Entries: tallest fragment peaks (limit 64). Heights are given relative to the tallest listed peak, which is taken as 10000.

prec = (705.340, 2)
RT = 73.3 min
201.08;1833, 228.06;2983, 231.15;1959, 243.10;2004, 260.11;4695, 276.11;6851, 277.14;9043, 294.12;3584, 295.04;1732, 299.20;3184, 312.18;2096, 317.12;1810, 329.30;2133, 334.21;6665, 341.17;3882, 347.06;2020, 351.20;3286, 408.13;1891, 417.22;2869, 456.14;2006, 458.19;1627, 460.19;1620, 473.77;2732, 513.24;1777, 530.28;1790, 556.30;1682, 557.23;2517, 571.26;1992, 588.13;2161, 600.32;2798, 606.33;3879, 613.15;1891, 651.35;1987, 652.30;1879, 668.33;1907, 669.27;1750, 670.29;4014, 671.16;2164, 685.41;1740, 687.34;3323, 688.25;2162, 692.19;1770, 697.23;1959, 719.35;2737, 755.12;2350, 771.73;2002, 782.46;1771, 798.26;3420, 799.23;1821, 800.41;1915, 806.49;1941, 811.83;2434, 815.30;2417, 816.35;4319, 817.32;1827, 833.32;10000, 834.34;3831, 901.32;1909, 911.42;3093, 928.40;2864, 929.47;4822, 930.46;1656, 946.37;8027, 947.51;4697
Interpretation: MQSSGDLNLIGQF
Posterior probability: 0.99
Modifications: none
Elemental formula: C60H96N16O21S
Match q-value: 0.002
Precursor neutral mass: 1408.665 Da
Peak identities:
243.10	b2-17
260.11	b2
276.11	y2-18
294.12	y2
347.06	b3
351.20	y3
417.22	b4-17
588.13	b6-18
606.33	b6
719.35	b7
815.30	b8-18
816.35	b8-17
817.32	b8-17 M+1
833.32	b8
834.34	b8 M+1
928.40	b9-18
946.37	b9
947.51	b9 M+1

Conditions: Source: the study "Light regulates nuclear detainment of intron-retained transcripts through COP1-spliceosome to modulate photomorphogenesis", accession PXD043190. Sample organism: Arabidopsis thaliana. The sample: genotype: DCS6 overexpression (YFP tag); treatment: immunoprecipitation bait DCS6 (YFP tag). Peptides were generated by digestion with trypsin. For these measurements the instrument was Orbitrap Fusion and fragmentation was done by HCD. Low-resolution MS/MS; allow 0.5 m/z on fragment masses.